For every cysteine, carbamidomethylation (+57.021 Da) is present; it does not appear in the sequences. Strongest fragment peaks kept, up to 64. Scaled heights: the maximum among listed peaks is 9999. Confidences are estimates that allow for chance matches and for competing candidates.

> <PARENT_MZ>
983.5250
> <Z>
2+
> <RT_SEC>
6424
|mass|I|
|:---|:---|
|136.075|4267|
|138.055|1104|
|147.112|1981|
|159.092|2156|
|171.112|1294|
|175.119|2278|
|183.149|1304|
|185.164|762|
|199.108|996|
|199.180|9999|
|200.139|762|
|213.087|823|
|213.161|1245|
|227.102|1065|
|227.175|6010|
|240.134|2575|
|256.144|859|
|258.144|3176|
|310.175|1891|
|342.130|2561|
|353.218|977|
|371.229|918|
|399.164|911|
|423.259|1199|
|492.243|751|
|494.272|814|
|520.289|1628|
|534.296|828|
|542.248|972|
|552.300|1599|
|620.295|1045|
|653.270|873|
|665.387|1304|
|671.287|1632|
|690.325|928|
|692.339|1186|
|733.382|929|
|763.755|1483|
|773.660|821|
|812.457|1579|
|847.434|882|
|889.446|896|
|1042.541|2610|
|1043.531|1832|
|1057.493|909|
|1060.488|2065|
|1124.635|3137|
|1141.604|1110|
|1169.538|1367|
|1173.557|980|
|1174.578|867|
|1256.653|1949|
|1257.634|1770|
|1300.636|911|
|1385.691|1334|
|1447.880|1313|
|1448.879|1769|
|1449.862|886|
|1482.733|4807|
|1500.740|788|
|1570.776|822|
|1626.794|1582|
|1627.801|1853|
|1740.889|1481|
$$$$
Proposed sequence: IILGSPEDVTEFLEIYK
ID confidence: 0.99
Monoisotopic mass: 1965.0347 Da | Error: +0.4 ppm | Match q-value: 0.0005 | Neutral mass: 1965.035 Da
What each peak is: y1 = 147.11; y2 = 310.18; y3 = 423.26; y4 = 552.30; y5 = 665.39; y6 = 812.46; y8 = 1042.54; y9 = 1141.60; y10 = 1256.65; y11 = 1385.69; y12 = 1482.73; y14 = 1626.79; b2 = 227.18; y4-H2O = 534.30; a2 = 199.18; LG internal = 171.11; PE-CO internal = 199.11; PE internal = 227.10; LGS-H2O internal = 240.13; LGS internal = 258.14; PED internal = 342.13; ILGS internal = 371.23; PEDVT internal = 542.25; PEDVTE internal = 671.29; imm. Y = 136.08; y14 13C = 1627.80

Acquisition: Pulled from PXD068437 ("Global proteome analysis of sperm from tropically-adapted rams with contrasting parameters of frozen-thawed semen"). Species sampled: Ovis aries. The sample: strain: hair sheep. Digestion of the proteins employed trypsin. Instrument used: Q Exactive Plus.